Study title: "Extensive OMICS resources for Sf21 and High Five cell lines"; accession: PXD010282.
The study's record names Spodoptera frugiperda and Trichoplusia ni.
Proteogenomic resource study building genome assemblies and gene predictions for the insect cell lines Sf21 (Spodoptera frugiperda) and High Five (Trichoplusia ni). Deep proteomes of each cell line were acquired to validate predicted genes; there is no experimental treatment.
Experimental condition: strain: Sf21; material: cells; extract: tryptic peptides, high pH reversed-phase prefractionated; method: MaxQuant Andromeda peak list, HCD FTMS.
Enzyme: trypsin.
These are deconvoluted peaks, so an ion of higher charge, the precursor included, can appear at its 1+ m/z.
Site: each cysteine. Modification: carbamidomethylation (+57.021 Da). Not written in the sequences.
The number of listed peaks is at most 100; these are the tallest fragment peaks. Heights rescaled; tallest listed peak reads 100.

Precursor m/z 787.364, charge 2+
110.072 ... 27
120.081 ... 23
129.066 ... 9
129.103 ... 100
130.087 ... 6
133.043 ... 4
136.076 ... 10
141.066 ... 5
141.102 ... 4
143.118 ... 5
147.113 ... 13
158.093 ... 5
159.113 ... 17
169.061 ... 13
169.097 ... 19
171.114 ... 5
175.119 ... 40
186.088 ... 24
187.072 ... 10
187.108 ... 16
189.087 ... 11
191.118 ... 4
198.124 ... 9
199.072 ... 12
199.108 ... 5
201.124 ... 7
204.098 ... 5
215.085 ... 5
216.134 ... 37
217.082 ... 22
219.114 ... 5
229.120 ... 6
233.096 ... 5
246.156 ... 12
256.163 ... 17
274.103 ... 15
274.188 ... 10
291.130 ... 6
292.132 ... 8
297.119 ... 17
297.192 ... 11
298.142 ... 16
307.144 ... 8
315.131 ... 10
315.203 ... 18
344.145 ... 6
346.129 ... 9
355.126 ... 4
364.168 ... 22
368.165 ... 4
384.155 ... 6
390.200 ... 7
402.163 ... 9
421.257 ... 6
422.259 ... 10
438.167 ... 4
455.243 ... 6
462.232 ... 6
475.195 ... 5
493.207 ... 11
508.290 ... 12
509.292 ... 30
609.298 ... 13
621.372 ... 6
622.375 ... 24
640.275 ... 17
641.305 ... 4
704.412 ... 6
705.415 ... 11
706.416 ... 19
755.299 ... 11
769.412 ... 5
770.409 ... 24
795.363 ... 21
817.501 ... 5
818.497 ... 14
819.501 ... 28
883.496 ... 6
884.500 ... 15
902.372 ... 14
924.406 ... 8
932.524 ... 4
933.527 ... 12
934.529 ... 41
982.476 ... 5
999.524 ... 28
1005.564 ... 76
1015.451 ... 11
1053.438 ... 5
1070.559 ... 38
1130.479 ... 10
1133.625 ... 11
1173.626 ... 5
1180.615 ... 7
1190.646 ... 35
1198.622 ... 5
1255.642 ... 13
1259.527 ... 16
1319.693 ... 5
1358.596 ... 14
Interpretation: SKVEDLFDFEGCK - very strong
Mods: only the fixed ones
Elemental formula: C69H104N16O24S
Cleavages seen: 11 of 12
Measured neutral mass: 1572.713 Da
Labelled peaks: y1 = 147.113; y2 = 307.144; y3 = 364.168; y4 = 493.207; y5 = 640.275; y6 = 755.299; y7 = 902.372; y8 = 1015.451; y9 = 1130.479; y10 = 1259.527; y11 = 1358.596; b2 = 216.134; b3 = 315.203; y1-H2O = 129.103; y1-NH3 = 130.087; y4-H2O = 475.195; b2-H2O = 198.124; b2-NH3 = 199.108; b3-H2O = 297.192; F immonium = 120.081; C(cam) immonium = 133.043